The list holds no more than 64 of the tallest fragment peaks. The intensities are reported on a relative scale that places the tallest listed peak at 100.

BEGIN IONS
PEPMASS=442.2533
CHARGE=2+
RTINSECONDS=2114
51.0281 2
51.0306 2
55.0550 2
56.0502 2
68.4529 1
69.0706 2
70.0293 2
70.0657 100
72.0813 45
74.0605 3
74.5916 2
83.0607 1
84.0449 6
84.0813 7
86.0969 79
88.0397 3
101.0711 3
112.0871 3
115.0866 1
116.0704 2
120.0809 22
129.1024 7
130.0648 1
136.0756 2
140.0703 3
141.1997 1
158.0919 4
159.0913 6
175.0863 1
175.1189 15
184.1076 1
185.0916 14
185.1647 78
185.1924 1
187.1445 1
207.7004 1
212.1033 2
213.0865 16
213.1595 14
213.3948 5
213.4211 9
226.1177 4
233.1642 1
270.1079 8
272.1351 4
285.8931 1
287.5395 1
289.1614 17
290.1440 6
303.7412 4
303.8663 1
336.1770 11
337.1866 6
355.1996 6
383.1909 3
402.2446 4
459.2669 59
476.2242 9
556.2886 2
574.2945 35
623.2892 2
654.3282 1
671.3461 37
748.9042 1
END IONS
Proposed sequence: VIPDGIGGR (99%)
Mods: none | Chemical formula: C38H66N12O12 | Explained intensity: 79% | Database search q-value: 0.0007 | Source protein: Glucose-6-phosphate isomerase (pgi, A0ABM9N0D9) | Residues: 197-205 | Protein's organism: Fructobacillus tropaeoli | Peptide ends: one end was not made by the enzyme
Peak assignments: 70.07 [immonium P]; 72.08 [immonium V]; 86.10 [immonium L/I]; 88.04 [immonium D]; 112.09 [immonium R-NH3]; 158.09 [y_1-NH3]; 175.12 [y_1]; 185.09 [int. PD-CO]; 185.16 [a_2]; 213.09 [int. PD]; 213.16 [b_2]; 270.11 [int. PDG]; 272.14 [y_3-NH3]; 289.16 [y_3]; 336.18 [y_7++]; 383.19 [int. IPDG]; 402.24 [y_4]; 459.27 [y_5]; 556.29 [y_6-H2O]; 574.29 [y_6]; 671.35 [y_7]

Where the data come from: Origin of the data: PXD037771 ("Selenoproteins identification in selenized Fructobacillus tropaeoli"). Source organism: Fructobacillus tropaeoli. The sample: strain: CRL 2034; material: cell-free extract; medium: MRSf; time: 24 h growth; extract: size-exclusion chromatography selenium peak fraction, trypsin digest. The proteins were cleaved with trypsin. Instrument: Q Exactive HF, HCD.